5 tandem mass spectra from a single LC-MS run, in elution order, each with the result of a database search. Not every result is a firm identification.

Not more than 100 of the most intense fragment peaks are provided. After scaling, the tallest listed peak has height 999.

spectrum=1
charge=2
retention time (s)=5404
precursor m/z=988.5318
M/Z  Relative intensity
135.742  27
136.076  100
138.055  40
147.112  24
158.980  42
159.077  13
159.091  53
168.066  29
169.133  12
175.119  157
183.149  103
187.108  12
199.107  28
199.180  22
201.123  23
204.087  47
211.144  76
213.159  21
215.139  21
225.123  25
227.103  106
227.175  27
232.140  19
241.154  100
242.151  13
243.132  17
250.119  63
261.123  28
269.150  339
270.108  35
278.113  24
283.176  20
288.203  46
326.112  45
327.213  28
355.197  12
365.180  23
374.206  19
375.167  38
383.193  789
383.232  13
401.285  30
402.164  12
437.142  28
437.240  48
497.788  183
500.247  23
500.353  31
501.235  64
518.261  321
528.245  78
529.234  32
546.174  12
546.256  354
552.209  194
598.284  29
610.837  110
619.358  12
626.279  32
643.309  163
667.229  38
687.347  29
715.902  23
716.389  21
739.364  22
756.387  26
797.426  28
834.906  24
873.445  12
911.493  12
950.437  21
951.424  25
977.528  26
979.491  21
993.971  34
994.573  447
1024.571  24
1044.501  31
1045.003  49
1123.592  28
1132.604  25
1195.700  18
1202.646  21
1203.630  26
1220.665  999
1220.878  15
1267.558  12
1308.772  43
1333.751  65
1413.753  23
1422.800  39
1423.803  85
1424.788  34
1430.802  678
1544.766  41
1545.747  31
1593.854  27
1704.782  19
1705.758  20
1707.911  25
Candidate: (+26)-LENYPIPEPGPNEVLLR, 75%
Peaks accounted for:
1220.665  y11
383.193  b3
1430.802  y13
994.573  y9
546.256  b4
269.150  b2
518.261  a4
497.788  y9++
643.309  b5
175.119  y1
610.837  y11++
227.103  int. PE
183.149  int. PI-CO
136.076  Y immonium
241.154  a2
528.245  b4-H2O
211.144  int. PI
1333.751  y12
250.119  int. NY-CO
437.240  int. PIPE
288.203  y2
375.167  int. NYP
529.234  b4-NH3
626.279  b5-NH3
500.353  y4
401.285  y3
797.426  y14++
199.107  int. PE-CO
261.123  int. YP
1593.854  y14
227.175  int. LL
756.387  b6
977.528  y9-NH3
1203.630  y11-NH3
1707.911  y15
278.113  int. NY
715.902  y13++
1413.753  y13-NH3
365.180  b3-H2O
199.180  int. LL-CO
739.364  b6-NH3
213.159  int. VL
1202.646  y11-H2O
374.206  int. YPI
355.197  a3

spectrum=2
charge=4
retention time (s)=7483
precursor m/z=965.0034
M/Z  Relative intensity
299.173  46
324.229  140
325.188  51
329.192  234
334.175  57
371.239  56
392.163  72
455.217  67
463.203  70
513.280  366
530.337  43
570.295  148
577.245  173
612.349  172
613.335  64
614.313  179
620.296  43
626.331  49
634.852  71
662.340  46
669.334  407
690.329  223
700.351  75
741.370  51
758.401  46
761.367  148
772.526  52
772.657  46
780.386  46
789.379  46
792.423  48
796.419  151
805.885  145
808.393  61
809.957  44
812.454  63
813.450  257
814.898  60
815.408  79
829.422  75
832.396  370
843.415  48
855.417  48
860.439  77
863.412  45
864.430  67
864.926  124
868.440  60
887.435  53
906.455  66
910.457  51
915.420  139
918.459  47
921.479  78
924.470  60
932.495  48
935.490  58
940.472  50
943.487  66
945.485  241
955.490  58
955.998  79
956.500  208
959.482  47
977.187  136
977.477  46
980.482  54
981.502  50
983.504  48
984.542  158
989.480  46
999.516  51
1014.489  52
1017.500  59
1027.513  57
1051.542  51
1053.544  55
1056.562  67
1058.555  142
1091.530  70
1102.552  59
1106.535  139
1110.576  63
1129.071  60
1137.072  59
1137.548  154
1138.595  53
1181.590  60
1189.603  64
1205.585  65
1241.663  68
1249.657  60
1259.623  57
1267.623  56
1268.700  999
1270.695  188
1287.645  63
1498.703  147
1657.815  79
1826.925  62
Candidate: QLESNKIPELDMTEVVAPFM(ox)ANIPLLLYPQDGPR as its M+2 isotope, 70% / QLESNKIPELDMTEVVAPFM(ox)AN(deam)IPLLLYPQDGPR as its M+1 isotope, 15%
Species: Homo sapiens
Peaks accounted for, assuming the first:
1268.700  y11
669.334  y6
832.396  y7
813.450  b7
945.485  y8
329.192  y3
690.329  int. PFM(ox)ANI
577.245  int. PFM(ox)AN
796.419  b7-NH3
805.885  b14-H2O++
1058.555  y9
324.229  int. IPL
864.926  b15++ M+1
700.351  b6
392.163  int. PFM(ox)
634.852  y11++
463.203  int. APFM(ox)
864.430  b15++
455.217  int. PELD
1826.925  b16
814.898  b14++
1249.657  b11-H2O
325.188  int. NIP
741.370  b13-H2O++
940.472  b17-H2O++
626.331  y11-NH3++
855.417  b15-H2O++
299.173  int. ANI
989.480  b18-NH3++

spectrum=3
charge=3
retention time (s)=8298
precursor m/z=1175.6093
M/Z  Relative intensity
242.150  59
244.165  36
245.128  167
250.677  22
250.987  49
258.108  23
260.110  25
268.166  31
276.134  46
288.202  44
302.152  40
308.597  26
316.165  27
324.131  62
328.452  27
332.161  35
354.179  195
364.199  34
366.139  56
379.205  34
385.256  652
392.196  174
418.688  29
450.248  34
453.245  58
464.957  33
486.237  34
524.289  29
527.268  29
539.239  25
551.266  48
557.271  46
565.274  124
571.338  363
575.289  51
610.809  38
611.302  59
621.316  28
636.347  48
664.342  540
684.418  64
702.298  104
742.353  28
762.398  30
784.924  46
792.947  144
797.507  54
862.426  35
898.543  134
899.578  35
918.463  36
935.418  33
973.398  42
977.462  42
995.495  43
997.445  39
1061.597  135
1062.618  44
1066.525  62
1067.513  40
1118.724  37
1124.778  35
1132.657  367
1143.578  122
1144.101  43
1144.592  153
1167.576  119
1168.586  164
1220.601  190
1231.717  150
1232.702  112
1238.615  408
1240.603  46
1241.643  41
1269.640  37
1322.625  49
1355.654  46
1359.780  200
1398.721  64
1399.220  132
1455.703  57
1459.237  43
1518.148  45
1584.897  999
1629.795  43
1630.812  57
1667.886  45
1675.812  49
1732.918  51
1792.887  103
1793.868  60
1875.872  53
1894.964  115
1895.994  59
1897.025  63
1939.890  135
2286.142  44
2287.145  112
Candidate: IQHADVPSFATAPFFYM(ox)PQQVAYTLLWPLR as its M+1 isotope, 99%
Explained intensity: 74%
Species: Homo sapiens
Order not fixed by the main ion series: I1-Q2, P7-F9, P13-F15, P18-Q19, L29-R30
Peaks accounted for:
1584.897  y13
385.256  y3
664.342  b6
1238.615  b12
1132.657  y9
571.338  y4
1359.780  y11
354.179  int. PQQ
1220.601  b12-H2O
392.196  int. PFF
245.128  int. PF
1168.586  b11 M+1
1231.717  y10
792.947  y13++
1939.890  b17
1061.597  y8
898.543  y7
565.274  b5
1143.578  y18++
1167.576  b11
1894.964  y15
2287.145  y18 M+1
702.298  int. PFFYM(ox)
1792.887  b16
684.418  y5
1066.525  b10
324.131  int. HAD
242.150  b2
611.302  b12-NH3++
453.245  int. PQQV
1630.812  b15 M+1
797.507  y6
575.289  b11-H2O++
636.347  a6
1355.654  b24-NH3++
288.202  y2
2286.142  y18
1629.795  b15
995.495  b9
610.809  b12-H2O++
332.161  int. PSF
379.205  b3
450.248  b4
316.165  int. APF

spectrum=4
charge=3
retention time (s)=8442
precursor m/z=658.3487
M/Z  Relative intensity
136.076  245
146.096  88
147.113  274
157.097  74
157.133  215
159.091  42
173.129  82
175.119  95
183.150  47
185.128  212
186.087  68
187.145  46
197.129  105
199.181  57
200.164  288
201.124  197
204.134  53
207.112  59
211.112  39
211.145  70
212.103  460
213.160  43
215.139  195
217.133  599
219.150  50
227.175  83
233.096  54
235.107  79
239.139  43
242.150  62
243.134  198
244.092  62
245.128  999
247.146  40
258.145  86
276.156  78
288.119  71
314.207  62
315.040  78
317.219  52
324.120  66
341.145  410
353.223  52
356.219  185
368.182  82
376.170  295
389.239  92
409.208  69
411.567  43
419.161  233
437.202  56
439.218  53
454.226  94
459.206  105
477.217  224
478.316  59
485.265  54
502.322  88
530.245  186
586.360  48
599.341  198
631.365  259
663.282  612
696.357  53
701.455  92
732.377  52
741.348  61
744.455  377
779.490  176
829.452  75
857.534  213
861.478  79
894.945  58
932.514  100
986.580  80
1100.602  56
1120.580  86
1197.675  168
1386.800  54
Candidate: (+26)-AFMTADLPNELIELLEK, 90%
Explained intensity: 65%
Order not fixed by the main ion series: A1-F2, A5-D6, P8-N9
Peaks accounted for:
245.128  b2
663.282  b6
217.133  a2
212.103  int. PN
341.145  int. PNE
744.455  y6
376.170  b3
147.113  y1
631.365  y5
419.161  int. MTAD
477.217  b4
857.534  y7
599.341  y10++
243.134  int. EL
215.139  int. EL-CO
530.245  b5-H2O
356.219  int. ELI
1197.675  y10
459.206  b4-H2O
389.239  y3
502.322  y4
258.145  y2-H2O
227.175  int. LI
986.580  y8
276.156  y2
288.119  int. TAD
211.145  int. LP
244.092  int. NE
199.181  int. LI-CO
233.096  int. MT
485.265  int. ELIE
696.357  int. PNELIE
183.150  int. LP-CO

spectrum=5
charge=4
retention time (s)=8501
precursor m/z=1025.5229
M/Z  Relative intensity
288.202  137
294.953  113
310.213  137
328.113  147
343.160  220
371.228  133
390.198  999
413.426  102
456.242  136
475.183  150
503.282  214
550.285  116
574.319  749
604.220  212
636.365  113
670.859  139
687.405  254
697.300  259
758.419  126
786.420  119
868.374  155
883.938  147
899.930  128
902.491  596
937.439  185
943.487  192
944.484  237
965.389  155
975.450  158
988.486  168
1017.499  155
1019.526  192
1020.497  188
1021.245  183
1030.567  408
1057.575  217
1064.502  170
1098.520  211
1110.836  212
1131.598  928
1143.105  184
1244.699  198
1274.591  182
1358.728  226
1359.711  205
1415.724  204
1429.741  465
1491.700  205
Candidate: IVPDDFETM(ox)LNSNINDLLMVTYLANLTQSQIALNEK as its M+2 isotope, 25% / IVPDDFETM(ox)LNSNINDLLMVTYLAN(deam)LTQSQIALNEK as its M+1 isotope, 25% / IVPDDFETMLNSNINDLLM(ox)VTYLANLTQSQIALNEK as its M+2 isotope, 20% / IVPDDFETM(ox)LN(deam)SNINDLLMVTYLANLTQSQIALNEK as its M+1 isotope, 5%
Peaks accounted for, assuming the first:
390.198  y3
1131.598  y10
574.319  y5
902.491  y8
1030.567  y9
687.405  y6
1358.728  y12
343.160  int. IND
503.282  y4
1244.699  y11
475.183  int. PDDF
328.113  int. PDD
670.859  y12-H2O++
310.213  b3
456.242  int. INDL

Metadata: The sample comes from Homo sapiens. Extracellular nanoparticles (small extracellular vesicles, non-vesicular fractions, exomeres and supermeres) were isolated from DiFi colorectal cancer cells by sequential ultracentrifugation and iodixanol gradients. Their proteomes were compared by LC-MS/MS to define the protein content of supermeres. The peptides result from digestion with trypsin. The fragmentation method was HCD, and the measurements were made on Q Exactive Plus.